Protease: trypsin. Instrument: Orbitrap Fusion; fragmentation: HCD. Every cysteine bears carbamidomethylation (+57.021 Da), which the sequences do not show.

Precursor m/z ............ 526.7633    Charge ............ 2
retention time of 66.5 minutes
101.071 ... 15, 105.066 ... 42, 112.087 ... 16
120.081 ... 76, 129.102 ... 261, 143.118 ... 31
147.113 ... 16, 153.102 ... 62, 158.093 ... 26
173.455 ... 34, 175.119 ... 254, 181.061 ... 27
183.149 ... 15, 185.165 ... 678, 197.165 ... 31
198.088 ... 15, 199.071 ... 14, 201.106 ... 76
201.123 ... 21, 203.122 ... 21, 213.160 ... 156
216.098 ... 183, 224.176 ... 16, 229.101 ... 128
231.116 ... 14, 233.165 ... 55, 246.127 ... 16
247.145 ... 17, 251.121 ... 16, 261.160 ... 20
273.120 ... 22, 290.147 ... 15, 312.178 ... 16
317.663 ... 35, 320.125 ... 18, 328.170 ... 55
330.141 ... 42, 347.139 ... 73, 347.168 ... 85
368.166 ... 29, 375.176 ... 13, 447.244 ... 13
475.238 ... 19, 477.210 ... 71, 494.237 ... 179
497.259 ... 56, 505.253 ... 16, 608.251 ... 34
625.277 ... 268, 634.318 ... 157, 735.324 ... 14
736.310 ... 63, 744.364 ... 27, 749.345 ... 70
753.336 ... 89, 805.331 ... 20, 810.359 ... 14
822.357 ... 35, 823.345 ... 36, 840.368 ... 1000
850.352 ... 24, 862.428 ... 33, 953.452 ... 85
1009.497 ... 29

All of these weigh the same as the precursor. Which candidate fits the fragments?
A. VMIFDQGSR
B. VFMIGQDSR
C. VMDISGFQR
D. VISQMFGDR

The peptide is VISQMFGDR (D). A count of matched b and y ions gives 3 for A, 3 for B, 3 for C and 9 for D.

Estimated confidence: 0.99
Peak annotations: 175.119 [y1], 290.147 [y2], 347.168 [y3], 494.237 [y4], 625.277 [y5], 753.336 [y6], 840.368 [y7], 953.452 [y8], 213.160 [b2], 158.093 [y1-NH3], 273.120 [y2-NH3], 330.141 [y3-NH3], 477.210 [y4-NH3], 608.251 [y5-NH3], 735.324 [y6-H2O], 736.310 [y6-NH3], 368.166 [y6-H2O^2+], 822.357 [y7-H2O], 823.345 [y7-NH3], 185.165 [a2], 198.088 [int(SQ-H2O)], 201.123 [int(IS)], 216.098 [int(SQ)], 320.125 [int(FGD)], 347.139 [int(SQM)], 101.071 [Imm-Q], 112.087 [Imm-R-NH3], 120.081 [Imm-F]